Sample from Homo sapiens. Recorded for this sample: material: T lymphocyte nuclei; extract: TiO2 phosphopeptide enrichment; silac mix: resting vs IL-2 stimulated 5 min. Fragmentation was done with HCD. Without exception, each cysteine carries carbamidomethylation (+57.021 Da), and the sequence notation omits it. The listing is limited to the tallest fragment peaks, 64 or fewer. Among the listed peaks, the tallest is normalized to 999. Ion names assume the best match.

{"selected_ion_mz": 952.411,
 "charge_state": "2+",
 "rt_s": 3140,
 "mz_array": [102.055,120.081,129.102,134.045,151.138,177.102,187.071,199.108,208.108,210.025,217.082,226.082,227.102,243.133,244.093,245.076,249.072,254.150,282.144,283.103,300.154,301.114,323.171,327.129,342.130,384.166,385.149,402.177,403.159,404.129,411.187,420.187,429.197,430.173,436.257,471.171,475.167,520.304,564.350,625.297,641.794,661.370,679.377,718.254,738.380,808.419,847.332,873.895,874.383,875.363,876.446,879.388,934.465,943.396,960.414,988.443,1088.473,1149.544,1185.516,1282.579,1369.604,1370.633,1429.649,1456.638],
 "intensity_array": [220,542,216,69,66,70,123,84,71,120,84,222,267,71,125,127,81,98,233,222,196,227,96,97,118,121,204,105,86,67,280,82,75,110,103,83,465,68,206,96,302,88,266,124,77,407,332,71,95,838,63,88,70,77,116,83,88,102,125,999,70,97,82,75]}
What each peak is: y1 +D 134.045; y2 +D 249.072; y4 +PE 475.167; y7 +KDE 847.332; y8 +I 960.414; y9 +Q 1088.473; y10 +P 1185.516; y11 +P 1282.579; y11++ 641.794; y12 +S 1369.604; y13 +S 1456.638; b2 +EN 244.093; b3 +G 301.114; b13 1429.649; b2-H2O 226.082; b3-H2O 283.103; b4-H2O 430.173; a1 102.055; int EP-CO 199.108; int DE-CO 217.082; int EP 227.102; int DE 245.076; int SPP 282.144; int PPQ 323.171; int DEP 342.130; int PPQI 436.257; int DEPE 471.171; int PPQIK 564.350; int PPQIKD 679.377; imm(F) 120.081
Best hit: ENGFSSPPQIKDEPEDD, confident
Mods: none; Formula: C80H118N20O34; Species: Homo sapiens; Stretches of unproven order: E1-N2, K11-E13, P14-E15